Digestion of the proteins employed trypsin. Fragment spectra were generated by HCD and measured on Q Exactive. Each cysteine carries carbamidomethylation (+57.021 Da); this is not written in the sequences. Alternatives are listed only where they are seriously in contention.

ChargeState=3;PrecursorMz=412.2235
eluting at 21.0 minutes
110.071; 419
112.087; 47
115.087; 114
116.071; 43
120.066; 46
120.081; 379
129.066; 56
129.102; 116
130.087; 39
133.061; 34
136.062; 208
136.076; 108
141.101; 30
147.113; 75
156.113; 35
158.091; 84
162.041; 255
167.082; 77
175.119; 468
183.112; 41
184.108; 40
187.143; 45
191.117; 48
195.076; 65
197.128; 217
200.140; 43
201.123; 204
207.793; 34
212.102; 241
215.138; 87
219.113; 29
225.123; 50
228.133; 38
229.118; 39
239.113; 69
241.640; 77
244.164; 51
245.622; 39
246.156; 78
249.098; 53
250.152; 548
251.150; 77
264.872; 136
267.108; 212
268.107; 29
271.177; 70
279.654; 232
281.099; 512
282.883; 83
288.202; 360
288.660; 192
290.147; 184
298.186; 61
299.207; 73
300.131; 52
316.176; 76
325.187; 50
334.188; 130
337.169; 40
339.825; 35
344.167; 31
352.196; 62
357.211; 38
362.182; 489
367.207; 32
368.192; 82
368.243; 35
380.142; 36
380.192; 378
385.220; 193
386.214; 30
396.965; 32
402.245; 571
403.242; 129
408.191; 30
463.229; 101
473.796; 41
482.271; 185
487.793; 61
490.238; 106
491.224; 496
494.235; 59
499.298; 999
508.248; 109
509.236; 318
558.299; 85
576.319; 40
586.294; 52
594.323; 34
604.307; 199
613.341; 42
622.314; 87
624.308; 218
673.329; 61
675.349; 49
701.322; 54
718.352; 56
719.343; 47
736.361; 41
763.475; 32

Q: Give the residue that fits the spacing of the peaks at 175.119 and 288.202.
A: A difference of 113.083 is observed; it matches leucine or isoleucine (L/I), residue mass 113.084.

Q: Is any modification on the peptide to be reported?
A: No modifications to list.

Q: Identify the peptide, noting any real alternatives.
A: EIHEINPNLR
Confidence: 98%

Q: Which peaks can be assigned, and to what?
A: H immonium = 110.071, R-NH3 immonium = 112.087, y1-NH3 = 158.091, y1 = 175.119, int(NP-CO) = 184.108, int(IN-CO) = 200.140, int(NP) = 212.102, a2 = 215.138, b2-H2O = 225.123, int(IN) = 228.133, int(HE-CO) = 239.113, y4-NH3++ = 241.640, int(HE-H2O) = 249.098, y4++ = 250.152, int(IH) = 251.150, int(HE) = 267.108, y2-NH3 = 271.177, y2 = 288.202, int(INP) = 325.187, a3 = 352.196, b3-H2O = 362.182, b3 = 380.192, y3-NH3 = 385.220, y3 = 402.245, y4-NH3 = 482.271, b4-H2O = 491.224, int(HEIN) = 494.235, y4 = 499.298, b4 = 509.236, a5 = 594.323, b5-H2O = 604.307, y5 = 613.341, b5 = 622.314, b6-H2O = 718.352, b6 = 736.361

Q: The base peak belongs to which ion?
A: At m/z 499.298 the ion is y4, which denotes the last 4 residues (PNLR), charge 1+.

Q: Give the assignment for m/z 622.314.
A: The peak at m/z 622.314 is b5: the first 5 residues (EIHEI), charge 1+.

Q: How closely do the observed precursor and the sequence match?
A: m/z calculated: 412.2228. Resulting error: +1.7 ppm.